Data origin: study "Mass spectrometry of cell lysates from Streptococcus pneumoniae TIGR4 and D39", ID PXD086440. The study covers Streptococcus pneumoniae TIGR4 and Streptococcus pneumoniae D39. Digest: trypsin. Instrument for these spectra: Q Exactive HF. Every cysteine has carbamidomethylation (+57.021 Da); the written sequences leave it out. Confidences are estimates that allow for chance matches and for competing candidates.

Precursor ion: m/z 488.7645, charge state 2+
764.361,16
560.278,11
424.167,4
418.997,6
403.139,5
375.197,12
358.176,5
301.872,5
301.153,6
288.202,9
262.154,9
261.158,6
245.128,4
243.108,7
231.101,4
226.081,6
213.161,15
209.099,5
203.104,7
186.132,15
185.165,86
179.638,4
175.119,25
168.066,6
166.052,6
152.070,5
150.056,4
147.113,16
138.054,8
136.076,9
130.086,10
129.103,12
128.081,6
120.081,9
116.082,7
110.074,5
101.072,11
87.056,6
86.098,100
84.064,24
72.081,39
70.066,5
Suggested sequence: VIGFGQNNK (high)
PTMs: none; Mass error: +0.7 ppm; Explained intensity: 65%; Bonds covered: 5 of 8; Residues the ladder does not order: V1-I2, G3-F4, G5-Q6
What each peak is: 147.113 y1 | 261.158 y2 | 375.197 y3 | 560.278 y5 | 764.361 y7 | 213.161 b2 | 129.103 y1-H2O | 130.086 y1-NH3 | 358.176 y3-NH3 | 185.165 a2 | 243.108 internal QN | 72.081 imm(V) | 86.098 imm(L/I) | 87.056 imm(N) | 101.072 imm(Q) | 120.081 imm(F)